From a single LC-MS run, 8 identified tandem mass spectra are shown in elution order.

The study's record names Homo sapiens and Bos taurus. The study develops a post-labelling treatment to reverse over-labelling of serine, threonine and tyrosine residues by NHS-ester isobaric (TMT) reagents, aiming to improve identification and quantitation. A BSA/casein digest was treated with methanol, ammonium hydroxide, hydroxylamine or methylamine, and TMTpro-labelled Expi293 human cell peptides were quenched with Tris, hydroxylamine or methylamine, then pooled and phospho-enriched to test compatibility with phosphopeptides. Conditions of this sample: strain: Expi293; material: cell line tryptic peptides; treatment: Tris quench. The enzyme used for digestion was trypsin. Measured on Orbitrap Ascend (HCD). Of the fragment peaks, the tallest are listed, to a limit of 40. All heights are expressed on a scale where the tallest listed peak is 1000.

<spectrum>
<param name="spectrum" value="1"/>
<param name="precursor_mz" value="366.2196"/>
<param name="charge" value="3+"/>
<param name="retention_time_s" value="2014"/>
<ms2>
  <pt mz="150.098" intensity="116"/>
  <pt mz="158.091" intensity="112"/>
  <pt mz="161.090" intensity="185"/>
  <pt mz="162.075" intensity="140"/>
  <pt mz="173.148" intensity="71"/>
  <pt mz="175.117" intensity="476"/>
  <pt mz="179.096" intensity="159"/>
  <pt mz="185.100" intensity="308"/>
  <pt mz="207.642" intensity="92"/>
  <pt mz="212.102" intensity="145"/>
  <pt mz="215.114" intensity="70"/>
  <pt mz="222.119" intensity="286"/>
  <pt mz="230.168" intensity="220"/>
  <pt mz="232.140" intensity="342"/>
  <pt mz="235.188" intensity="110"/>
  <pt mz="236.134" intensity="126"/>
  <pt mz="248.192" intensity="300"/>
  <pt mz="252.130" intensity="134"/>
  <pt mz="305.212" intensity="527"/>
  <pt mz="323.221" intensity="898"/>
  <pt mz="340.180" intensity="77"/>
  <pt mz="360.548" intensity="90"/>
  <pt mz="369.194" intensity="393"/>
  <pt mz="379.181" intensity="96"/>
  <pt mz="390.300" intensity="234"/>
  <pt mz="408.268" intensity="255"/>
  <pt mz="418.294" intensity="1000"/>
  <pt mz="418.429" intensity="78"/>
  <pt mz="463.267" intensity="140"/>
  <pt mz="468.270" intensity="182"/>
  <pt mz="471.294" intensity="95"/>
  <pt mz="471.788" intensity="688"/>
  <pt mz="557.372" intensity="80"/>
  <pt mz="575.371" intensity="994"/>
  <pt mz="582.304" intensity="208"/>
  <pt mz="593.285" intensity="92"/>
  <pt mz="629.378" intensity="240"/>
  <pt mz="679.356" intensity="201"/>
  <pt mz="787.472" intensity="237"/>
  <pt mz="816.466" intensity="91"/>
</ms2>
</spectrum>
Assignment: (tmtpro)-LPNVHGR, 99%
Peak labels:
175.12	y1
232.14	y2
369.19	y3
185.10	y3++
468.27	y4
582.30	y5
679.36	y6
340.18	y6++
418.29	b1
629.38	b3
158.09	y1-NH3
215.11	y2-NH3
390.30	a1
360.55	parent-NH3+++
305.21	cleaved tag

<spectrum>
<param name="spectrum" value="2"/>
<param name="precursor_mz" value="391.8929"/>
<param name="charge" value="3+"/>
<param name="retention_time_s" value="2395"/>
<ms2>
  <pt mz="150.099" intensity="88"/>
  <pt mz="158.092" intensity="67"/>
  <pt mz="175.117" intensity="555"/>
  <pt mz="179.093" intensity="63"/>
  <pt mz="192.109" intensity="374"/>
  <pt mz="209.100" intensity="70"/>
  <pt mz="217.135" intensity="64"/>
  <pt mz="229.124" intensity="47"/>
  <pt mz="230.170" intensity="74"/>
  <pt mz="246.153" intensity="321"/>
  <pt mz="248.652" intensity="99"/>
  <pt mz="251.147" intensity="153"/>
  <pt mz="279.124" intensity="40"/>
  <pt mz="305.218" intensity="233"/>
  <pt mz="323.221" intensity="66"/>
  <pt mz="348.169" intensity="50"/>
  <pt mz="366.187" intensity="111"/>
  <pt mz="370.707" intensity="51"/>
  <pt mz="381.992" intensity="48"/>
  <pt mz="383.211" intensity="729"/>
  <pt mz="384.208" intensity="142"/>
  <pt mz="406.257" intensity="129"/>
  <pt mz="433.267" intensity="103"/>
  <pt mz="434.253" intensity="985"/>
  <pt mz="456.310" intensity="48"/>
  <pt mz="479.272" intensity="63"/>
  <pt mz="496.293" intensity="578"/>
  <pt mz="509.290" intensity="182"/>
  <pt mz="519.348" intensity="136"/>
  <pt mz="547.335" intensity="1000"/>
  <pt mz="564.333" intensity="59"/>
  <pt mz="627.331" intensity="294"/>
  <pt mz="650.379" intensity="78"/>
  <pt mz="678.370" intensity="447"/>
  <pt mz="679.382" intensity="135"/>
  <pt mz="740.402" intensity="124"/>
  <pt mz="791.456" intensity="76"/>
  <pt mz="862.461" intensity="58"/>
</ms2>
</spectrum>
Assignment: (tmtpro)-ELMLHAR, 99%
Peak labels:
175.12	y1
246.15	y2
383.21	y3
192.11	y3++
496.29	y4
248.65	y4++
627.33	y5
370.71	y6++
434.25	b1
547.34	b2
678.37	b3
791.46	b4
158.09	y1-NH3
229.12	y2-NH3
366.19	y3-NH3
479.27	y4-NH3
406.26	a1
650.38	a3
209.10	internal HA
251.15	internal LH

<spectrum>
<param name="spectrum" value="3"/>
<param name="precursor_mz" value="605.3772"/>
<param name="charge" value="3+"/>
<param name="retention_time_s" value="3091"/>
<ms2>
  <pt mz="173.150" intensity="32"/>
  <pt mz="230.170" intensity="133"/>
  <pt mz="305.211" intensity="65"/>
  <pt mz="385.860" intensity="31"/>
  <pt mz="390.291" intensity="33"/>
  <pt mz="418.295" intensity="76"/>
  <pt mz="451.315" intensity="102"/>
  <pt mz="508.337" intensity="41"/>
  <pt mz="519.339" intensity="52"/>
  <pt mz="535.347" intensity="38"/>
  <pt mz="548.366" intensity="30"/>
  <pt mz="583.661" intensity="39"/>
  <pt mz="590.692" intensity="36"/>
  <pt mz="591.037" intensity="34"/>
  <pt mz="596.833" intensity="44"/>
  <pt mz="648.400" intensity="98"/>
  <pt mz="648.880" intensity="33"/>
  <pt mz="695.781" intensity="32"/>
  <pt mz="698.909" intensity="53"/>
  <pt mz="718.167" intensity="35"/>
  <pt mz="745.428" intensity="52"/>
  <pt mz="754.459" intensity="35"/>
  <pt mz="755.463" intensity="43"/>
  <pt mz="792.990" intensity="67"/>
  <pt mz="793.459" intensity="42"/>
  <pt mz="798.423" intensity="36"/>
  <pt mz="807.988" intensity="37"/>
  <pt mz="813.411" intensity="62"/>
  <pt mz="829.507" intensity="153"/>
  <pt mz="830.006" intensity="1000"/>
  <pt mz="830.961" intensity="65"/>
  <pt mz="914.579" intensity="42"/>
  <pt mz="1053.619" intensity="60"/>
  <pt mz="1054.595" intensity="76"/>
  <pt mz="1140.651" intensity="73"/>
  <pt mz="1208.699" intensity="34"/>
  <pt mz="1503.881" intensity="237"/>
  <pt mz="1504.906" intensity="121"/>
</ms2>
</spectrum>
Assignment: (tmtpro)-LTPEWK(tmtpro)K(tmtpro), 90%
Peak labels:
451.32	y1
535.35	y3++
648.40	y5++
698.91	y6++
418.30	b1
519.34	b2
745.43	b4
390.29	a1
305.21	cleaved tag

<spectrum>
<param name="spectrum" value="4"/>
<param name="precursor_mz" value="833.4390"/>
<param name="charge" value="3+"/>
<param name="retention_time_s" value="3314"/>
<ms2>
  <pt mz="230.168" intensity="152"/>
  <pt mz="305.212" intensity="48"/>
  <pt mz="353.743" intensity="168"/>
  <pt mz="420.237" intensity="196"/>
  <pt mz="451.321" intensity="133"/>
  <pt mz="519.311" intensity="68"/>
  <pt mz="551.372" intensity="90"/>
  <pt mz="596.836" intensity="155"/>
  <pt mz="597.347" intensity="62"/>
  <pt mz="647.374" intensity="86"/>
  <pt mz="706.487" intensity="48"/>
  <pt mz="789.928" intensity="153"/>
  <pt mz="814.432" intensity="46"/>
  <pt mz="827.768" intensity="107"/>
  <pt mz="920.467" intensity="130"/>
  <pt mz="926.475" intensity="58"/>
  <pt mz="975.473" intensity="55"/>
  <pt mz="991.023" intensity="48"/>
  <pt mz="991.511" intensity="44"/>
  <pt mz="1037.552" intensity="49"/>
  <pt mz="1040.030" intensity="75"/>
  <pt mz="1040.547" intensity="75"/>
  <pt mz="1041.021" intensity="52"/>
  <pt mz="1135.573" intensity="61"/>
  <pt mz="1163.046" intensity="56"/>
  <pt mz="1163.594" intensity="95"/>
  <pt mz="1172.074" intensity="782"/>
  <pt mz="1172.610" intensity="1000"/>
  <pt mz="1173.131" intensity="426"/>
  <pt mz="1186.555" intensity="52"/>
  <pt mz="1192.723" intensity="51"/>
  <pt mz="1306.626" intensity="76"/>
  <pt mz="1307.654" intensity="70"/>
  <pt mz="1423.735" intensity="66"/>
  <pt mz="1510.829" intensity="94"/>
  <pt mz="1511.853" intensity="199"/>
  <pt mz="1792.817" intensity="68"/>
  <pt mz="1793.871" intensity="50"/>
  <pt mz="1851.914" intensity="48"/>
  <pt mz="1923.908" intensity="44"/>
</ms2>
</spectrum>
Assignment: (tmtpro)-DVQGTDASLDEELDRVK(tmtpro), 99%
Peak labels:
451.32	y1
706.49	y3
353.74	y3++
596.84	y7++
789.93	y11++
1851.91	y14
926.48	y14++
1040.03	y16++
420.24	b1
519.31	b2
647.37	b3
920.47	b6
991.51	b7
1306.63	b10
1792.82	b14
827.77	parent-NH3+++
305.21	cleaved tag

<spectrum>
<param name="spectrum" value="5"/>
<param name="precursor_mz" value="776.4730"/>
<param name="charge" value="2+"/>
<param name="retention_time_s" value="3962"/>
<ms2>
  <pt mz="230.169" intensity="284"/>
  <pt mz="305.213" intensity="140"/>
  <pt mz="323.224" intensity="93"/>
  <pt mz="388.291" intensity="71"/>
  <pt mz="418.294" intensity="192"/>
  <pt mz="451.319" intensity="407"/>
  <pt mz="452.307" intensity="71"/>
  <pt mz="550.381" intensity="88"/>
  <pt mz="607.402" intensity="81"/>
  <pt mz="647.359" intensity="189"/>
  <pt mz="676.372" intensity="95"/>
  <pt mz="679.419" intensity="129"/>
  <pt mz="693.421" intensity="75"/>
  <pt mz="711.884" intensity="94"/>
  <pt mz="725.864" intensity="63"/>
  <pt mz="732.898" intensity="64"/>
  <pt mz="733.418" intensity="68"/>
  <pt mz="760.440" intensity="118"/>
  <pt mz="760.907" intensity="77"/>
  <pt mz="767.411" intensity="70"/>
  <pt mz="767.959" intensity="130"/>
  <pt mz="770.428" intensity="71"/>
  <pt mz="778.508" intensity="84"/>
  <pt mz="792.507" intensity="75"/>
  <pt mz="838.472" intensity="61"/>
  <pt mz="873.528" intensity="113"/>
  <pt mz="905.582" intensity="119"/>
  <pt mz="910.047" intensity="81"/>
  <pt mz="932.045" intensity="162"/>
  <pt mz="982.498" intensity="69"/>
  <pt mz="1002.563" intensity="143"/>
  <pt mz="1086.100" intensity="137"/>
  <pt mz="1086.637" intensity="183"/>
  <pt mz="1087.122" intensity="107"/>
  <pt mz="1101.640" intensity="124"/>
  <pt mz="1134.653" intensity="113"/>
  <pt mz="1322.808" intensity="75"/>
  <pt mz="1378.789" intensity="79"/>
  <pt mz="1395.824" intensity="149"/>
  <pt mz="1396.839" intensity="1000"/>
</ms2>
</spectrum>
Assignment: (tmtpro)-INDIIEVK(tmtpro), 99%
Peak labels:
451.32	y1
550.38	y2
679.42	y3
792.51	y4
905.58	y5
1134.65	y7
418.29	b1
647.36	b3
760.44	b4
873.53	b5
1002.56	b6
1101.64	b7
767.96	parent-NH3++
305.21	cleaved tag

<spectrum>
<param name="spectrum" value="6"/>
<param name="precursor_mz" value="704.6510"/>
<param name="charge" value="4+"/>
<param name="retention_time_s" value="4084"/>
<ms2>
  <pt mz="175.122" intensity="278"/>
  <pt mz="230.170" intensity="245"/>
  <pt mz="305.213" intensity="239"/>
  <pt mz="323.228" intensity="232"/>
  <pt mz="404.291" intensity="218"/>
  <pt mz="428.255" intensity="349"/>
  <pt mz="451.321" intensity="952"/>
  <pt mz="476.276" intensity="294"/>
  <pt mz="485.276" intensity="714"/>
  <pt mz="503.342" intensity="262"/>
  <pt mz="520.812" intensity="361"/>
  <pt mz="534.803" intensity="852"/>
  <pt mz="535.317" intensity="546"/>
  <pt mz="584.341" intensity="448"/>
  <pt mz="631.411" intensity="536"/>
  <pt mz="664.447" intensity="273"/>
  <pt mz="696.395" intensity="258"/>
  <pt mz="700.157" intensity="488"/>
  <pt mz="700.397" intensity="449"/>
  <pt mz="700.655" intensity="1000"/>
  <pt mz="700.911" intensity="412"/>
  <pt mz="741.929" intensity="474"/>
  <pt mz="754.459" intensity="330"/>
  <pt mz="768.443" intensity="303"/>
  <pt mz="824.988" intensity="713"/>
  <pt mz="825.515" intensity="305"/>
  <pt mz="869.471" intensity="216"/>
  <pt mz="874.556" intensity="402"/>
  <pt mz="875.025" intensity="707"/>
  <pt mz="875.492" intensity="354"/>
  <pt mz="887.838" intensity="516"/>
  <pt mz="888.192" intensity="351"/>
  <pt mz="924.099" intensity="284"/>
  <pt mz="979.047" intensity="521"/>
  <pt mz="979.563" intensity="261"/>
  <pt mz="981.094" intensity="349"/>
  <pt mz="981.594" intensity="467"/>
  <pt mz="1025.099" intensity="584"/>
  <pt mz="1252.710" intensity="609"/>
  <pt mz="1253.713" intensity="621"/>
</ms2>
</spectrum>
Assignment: (tmtpro)-VVQHSNVVINLIGRDWETK(tmtpro), 99%
Peak labels:
451.32	y1
768.44	y10++
404.29	b1
503.34	b2
631.41	b3
428.26	b5++
485.28	b6++
534.80	b7++
584.34	b8++
754.46	b11++
476.28	b6-H2O++
700.16	parent-H2O++++
700.40	parent-NH3++++
305.21	cleaved tag

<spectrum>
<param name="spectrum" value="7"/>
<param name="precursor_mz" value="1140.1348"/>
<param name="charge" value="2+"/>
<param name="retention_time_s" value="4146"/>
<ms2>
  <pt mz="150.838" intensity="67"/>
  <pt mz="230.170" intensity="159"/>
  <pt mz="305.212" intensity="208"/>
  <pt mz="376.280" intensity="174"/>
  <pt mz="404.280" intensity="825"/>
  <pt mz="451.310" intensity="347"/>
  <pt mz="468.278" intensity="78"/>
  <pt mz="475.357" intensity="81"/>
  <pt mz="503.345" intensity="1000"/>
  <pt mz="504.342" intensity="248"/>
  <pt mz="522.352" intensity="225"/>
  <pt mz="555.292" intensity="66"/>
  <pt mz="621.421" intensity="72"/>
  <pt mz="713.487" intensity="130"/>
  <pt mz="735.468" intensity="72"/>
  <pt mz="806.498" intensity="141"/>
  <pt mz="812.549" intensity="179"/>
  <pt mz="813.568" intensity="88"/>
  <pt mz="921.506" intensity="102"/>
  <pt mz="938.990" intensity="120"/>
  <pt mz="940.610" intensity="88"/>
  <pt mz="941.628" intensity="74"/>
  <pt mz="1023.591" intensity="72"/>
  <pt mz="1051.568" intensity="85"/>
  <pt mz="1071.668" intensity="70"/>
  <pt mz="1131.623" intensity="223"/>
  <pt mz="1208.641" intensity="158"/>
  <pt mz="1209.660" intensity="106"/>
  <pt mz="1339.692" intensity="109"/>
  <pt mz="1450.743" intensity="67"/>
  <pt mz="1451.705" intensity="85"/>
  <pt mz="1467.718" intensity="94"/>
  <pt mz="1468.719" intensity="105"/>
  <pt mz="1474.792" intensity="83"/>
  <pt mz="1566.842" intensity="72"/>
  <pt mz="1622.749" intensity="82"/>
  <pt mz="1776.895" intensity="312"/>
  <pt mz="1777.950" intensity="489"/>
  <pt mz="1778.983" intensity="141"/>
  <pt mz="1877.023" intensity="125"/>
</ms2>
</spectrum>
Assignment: (tmtpro)-VVPLVQMGETDANVAK(tmtpro), 99%
Peak labels:
451.31	y1
522.35	y2
621.42	y3
735.47	y4
806.50	y5
1208.64	y9
1339.69	y10
1467.72	y11
1566.84	y12
404.28	b1
503.35	b2
713.49	b4
812.55	b5
940.61	b6
1071.67	b7
504.34	y2-H2O
1450.74	y11-NH3
376.28	a1
475.36	a2
1131.62	parent-NH3++
305.21	cleaved tag
1468.72	y11 isotope

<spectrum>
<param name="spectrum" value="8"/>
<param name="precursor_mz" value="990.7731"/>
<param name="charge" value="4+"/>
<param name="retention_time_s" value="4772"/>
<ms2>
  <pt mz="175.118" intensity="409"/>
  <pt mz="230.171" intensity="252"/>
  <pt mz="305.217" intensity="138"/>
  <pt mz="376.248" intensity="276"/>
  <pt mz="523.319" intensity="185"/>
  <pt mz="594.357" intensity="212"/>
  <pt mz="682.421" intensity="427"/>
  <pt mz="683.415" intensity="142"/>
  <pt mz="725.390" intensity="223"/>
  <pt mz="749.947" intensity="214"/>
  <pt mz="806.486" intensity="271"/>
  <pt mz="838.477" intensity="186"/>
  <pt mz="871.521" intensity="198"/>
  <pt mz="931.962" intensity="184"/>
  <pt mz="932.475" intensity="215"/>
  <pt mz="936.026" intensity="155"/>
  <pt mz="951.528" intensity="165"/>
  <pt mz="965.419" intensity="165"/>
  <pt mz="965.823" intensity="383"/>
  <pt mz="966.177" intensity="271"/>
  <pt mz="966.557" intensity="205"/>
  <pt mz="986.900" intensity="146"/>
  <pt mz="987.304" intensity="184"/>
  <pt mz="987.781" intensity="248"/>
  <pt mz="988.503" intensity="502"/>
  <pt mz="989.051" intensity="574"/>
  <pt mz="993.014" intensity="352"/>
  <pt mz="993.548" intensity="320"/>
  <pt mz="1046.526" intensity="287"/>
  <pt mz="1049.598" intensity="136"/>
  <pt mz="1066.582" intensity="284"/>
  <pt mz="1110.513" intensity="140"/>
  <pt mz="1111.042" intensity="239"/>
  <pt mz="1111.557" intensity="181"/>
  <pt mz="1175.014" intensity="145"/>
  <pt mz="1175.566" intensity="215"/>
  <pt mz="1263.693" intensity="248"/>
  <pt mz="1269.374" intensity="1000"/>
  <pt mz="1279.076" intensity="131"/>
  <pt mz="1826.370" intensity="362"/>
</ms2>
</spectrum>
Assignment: (tmtpro)-AFAMIIDK(tmtpro)LEEDISSSMTNSTAASRPPVTLR, 90%
Peak labels:
175.12	y1
682.42	y6
931.96	y18++
988.50	y19++
376.25	b1
523.32	b2
594.36	b3
725.39	b4
838.48	b5
1066.58	b7
749.95	b8++
806.49	b9++
1049.60	b13++